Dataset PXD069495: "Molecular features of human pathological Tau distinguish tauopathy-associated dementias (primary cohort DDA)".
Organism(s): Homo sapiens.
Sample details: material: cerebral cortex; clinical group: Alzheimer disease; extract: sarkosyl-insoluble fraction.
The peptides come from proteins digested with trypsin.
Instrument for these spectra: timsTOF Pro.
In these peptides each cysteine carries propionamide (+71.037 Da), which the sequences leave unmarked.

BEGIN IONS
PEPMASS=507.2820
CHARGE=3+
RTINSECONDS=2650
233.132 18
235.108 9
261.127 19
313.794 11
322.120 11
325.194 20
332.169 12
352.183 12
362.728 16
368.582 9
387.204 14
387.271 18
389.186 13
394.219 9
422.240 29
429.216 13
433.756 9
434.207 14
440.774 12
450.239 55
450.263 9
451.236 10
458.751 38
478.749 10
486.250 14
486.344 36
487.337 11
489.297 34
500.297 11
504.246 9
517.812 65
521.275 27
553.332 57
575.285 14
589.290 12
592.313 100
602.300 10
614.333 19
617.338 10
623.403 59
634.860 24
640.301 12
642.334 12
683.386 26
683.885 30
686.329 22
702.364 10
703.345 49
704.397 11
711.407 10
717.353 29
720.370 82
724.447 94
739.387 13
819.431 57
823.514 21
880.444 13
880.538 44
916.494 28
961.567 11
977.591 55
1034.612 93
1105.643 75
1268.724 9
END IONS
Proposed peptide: GPPYAGPGVTHVIVR
How sure: 99%
Formula: C70H110N20O18 | Calculated mass: 1518.8307 Da | Intensity explained: 47% | Bonds covered: 11 of 14 | Source protein: Pleckstrin homology domain-containing family B member 1 (PLEKHB1, Q9UF11) | Protein's organism: Homo sapiens | Stretches of unproven order: G1-P2, I13-R15
Annotated peaks:
y6	724.447
y10	1034.612
y11	1105.643
y10²⁺	517.812
y5	623.403
y11²⁺	553.332
y9	977.591
y8	880.538
y4	486.344
y9²⁺	489.297
y13²⁺+i	683.885
y13²⁺	683.386
y12²⁺	634.860
y7	823.514
y3	387.271
y6²⁺	362.728
int. PPYA	429.216
y8²⁺	440.774
b7	640.301
int. YA	235.108
y12	1268.724